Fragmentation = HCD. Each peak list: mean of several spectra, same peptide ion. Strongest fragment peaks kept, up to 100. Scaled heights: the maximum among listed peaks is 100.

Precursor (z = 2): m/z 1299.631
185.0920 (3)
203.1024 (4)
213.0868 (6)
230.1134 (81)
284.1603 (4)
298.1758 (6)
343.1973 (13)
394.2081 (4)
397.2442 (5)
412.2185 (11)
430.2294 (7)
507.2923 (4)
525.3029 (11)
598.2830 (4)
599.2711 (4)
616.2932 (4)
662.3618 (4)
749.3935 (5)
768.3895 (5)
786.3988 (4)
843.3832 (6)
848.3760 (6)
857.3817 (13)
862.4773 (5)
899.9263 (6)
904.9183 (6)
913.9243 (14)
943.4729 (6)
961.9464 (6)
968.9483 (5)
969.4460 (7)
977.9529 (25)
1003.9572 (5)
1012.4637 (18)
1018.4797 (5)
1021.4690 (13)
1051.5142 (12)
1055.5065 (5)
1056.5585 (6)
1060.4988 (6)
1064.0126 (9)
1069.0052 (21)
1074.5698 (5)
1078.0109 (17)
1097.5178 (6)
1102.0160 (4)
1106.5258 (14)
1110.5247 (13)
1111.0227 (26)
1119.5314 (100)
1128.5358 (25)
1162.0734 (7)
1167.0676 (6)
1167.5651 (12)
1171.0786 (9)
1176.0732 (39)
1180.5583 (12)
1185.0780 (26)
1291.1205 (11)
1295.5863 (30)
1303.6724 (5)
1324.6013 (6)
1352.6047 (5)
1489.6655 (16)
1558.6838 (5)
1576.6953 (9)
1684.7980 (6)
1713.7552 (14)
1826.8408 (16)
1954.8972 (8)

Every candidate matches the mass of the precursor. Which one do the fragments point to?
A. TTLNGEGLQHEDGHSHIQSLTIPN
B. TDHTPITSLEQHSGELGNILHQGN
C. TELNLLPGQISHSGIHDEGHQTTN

Option: A; peptide: TTLNGEGLQHEDGHSHIQSLTIPN. b and y ions with a match: 24 for A, 0 for B and 2 for C.

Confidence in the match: 99%
Peaks accounted for: b(21)-H2O²⁺ (1119.5314), y(2) (230.1134), b(22)-H2O²⁺ (1176.0732), b(12) (1295.5863), b(22)²⁺ (1185.0780), b(18)²⁺ (977.9529), b(21)²⁺ (1128.5358), b(20)-H2O²⁺ (1069.0052), b(19)-H2O²⁺ (1012.4637), b(20)²⁺ (1078.0109), b(14) (1489.6655), b(17) (1826.8408), b(17)²⁺ (913.9243), b(16) (1713.7552), y(3) (343.1973), b(19)²⁺ (1021.4690), b(16)²⁺ (857.3817), b(10) (1051.5142), b(11) (1180.5583), prec-NH3²⁺ (1291.1205), b(4)-H2O (412.2185), b(15) (1576.6953), b(18) (1954.8972), b(4) (430.2294), b(18)-NH3²⁺ (969.4460), b(16)-H2O²⁺ (848.3760), y(15) (1684.7980), a(13) (1324.6013), b(17)-H2O²⁺ (904.9183), y(2)-NH3 (213.0868), b(3)-H2O (298.1758), b(15)-H2O (1558.6838), b(18)-H2O²⁺ (968.9483), b(13) (1352.6047), b(8)-H2O (768.3895), y(12) (1303.6724), b(2) (203.1024), b(6) (616.2932), b(6)-H2O (598.2830), b(6)-NH3 (599.2711), b(8) (786.3988), b(2)-H2O (185.0920)